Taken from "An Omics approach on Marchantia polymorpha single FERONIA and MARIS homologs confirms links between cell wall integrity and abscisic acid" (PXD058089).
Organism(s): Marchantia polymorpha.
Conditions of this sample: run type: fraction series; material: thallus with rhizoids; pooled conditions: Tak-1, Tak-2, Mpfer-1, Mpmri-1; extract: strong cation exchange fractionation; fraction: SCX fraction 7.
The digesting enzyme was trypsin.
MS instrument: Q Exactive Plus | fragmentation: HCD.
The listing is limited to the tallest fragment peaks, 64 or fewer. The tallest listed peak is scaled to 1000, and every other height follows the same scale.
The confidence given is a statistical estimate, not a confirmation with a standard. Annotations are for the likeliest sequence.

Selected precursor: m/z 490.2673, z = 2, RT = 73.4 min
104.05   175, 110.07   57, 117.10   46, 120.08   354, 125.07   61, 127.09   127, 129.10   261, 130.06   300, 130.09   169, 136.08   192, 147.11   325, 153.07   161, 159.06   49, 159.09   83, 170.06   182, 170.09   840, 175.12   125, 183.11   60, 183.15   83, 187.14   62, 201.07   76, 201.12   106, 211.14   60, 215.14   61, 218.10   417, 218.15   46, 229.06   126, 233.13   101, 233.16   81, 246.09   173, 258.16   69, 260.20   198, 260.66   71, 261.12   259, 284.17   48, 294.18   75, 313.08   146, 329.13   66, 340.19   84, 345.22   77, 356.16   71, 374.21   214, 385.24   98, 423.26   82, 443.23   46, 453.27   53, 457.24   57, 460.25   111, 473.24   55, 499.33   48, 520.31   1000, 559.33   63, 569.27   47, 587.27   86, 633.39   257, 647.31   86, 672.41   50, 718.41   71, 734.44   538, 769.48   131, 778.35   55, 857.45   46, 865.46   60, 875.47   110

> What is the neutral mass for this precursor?
Neutral mass: 978.520 Da; formula: (m/z − 1.00728) × 2.

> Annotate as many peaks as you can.
147.11,y1+
260.20,y2+
423.26,y3+
520.31,y4+
260.66,y4++
633.39,y5+
734.44,y6+
246.09,b2+
129.10,y1-H2O+
130.09,y1-NH3+
229.06,b2-NH3+
329.13,b3-H2O+
218.10,a2+
374.21,int LPY
443.23,int MTLP
104.05,imm(M)
136.08,imm(Y)

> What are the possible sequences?
NMTLPYLK
Match confidence: 99%

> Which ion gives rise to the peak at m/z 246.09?
m/z 246.09 = b2+; the first 2 residues (NM), charge 1+.

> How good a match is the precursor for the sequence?
m/z calculated: 490.2677. Resulting error: -0.8 ppm.

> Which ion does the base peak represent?
Identity of m/z 520.31: y4+ - the last 4 residues (PYLK), charge 1+.